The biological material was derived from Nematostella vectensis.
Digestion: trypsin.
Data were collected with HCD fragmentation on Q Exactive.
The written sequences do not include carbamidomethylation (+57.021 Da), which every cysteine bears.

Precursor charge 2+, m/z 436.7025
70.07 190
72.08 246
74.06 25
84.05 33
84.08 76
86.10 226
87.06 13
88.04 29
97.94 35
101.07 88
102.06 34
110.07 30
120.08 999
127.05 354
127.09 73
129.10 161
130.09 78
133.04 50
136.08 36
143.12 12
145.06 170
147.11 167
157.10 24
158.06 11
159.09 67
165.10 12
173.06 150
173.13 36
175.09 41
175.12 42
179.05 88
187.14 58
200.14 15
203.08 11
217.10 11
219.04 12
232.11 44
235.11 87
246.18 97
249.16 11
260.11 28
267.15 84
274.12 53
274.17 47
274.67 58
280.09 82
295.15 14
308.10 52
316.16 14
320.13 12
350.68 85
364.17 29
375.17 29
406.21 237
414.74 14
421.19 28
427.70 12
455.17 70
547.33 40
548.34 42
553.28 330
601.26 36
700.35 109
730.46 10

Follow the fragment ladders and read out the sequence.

Precursor neutral mass is 871.390 Da (m/z 436.7025, charge state 2+).

y ions in order from the C-terminus, measured from water plus a proton (19.018):
y1 147.11: +128.09 = K
y2 246.18: +99.07 = V
y3 406.21: +160.03 = C(+57.02)
y4 553.28: +147.07 = F
y5 700.35: +147.07 = F
Gap from the last y ion to MH+: 172.05 = maybe D + G; order not shown

b series, read from the N-terminus, starting from a proton (1.007):
b2 173.06: +172.05 = maybe D + G; order not shown
b3 320.13: +147.07 = F

Result: <172.05>FFCVK, incomplete where a mass is shown.

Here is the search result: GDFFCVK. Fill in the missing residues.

172.05 Da is GD, whose residues add up to 172.048.
Whole peptide: calculated 871.390 Da, measured 871.390.

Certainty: 0.99
Peaks accounted for:
72.08 imm V
84.08 imm K-NH3
88.04 imm D
120.08 imm F
129.10 y1-H2O
130.09 y1-NH3
133.04 imm C(cam)
145.06 a2
147.11 y1
173.06 b2
232.11 internal CV-CO
246.18 y2
260.11 internal CV
267.15 internal FF-CO
295.15 internal FF
308.10 internal FC
320.13 b3
350.68 y5++
406.21 y3
427.70 precursor-H2O++
455.17 internal FFC
553.28 y4
700.35 y5